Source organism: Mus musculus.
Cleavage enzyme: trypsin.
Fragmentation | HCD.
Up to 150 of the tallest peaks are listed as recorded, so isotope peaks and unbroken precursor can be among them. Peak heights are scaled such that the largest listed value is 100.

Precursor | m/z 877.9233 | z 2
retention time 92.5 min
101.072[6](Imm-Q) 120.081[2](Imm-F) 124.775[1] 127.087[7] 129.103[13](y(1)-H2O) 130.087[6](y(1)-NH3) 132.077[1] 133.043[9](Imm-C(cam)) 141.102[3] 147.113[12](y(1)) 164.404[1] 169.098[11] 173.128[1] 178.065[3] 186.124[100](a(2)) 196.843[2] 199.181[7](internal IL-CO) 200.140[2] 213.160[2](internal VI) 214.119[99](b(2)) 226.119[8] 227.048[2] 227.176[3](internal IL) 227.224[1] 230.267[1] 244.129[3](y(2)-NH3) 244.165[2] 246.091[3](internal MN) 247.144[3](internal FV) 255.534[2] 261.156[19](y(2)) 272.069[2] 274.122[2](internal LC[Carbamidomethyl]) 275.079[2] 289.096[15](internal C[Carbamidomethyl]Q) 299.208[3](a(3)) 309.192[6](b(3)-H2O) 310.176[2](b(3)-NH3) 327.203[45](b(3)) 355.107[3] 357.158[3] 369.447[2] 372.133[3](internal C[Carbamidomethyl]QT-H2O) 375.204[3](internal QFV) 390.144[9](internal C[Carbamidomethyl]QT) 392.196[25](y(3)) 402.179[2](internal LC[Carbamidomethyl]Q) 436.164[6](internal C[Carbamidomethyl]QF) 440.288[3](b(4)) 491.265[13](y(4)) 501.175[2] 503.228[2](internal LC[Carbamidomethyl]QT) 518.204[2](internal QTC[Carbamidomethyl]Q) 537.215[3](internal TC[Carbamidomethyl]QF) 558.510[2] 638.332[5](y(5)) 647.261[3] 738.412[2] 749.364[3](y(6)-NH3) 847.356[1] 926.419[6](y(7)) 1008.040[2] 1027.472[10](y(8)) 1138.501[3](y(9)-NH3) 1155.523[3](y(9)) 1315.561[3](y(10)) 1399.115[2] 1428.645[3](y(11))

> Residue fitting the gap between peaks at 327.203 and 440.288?
Here the gap is 113.085, a match for leucine or isoleucine (L/I) with its residue mass of 113.084.

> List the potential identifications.
#1 NVILC[Carbamidomethyl]QTC[Carbamidomethyl]QFVMNK (confidence 99%)